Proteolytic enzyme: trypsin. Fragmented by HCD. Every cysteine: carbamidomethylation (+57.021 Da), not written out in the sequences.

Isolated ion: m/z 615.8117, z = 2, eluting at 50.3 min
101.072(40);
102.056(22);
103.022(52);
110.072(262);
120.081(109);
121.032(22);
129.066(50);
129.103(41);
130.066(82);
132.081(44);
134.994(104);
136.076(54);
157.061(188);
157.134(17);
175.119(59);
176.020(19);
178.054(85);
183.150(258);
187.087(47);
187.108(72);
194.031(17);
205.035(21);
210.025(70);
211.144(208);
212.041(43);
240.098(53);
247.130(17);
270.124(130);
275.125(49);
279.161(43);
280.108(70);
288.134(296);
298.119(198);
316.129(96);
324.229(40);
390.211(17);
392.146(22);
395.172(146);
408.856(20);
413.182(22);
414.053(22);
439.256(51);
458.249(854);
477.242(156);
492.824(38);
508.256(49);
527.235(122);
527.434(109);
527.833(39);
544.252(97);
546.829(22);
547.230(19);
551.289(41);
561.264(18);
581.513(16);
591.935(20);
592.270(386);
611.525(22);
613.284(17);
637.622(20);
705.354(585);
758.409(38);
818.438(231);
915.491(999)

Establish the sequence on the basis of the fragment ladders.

The uncharged mass of the precursor at m/z 615.8117 (2+) is 1229.609 Da.

y series | from C-terminus | start H2O + H+ (19.018):
y1 175.119: +156.101 = R
y3 390.211: +215.092 = a gap, perhaps N + T, or Q + S
y4 477.242: +87.031 = S
y5 592.270: +115.028 = D
y6 705.354: +113.084 = L/I
y7 818.438: +113.084 = L/I
y8 915.491: +97.053 = P
Beyond the last y ion, up to the whole peptide (MH+): 315.13 = a gap, perhaps E + W

The b ions, taken from the N-terminus, build up from a proton (1.007):
b2 316.129: +315.122 = a gap, perhaps E + W
b3 413.182: +97.053 = P

That gives [315.122 Da]PLLDS[215.092 Da]R; these steps do not settle the rest. Read L as L or I.

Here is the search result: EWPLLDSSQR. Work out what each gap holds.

EW weighs 315.122, for the gap of 315.122.
SQ weighs 215.091, for the gap of 215.092.
Its calculated mass is 1229.604 Da, and the precursor gives 1229.609.

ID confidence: very strong
Interpreted peaks:
mz,ion
915.491,y8
458.249,y8++
705.354,y6
592.270,y5
288.134,a2
183.150,internal-PL-CO
818.438,y7
211.144,internal-PL
298.119,b2-H2O
477.242,y4
395.172,b3-H2O
316.129,b2
175.119,y1
439.256,internal-PLLD
508.256,b4-H2O
551.289,y9++
101.072,imm(Q)
324.229,internal-PLL
102.056,a1
413.182,b3
390.211,y3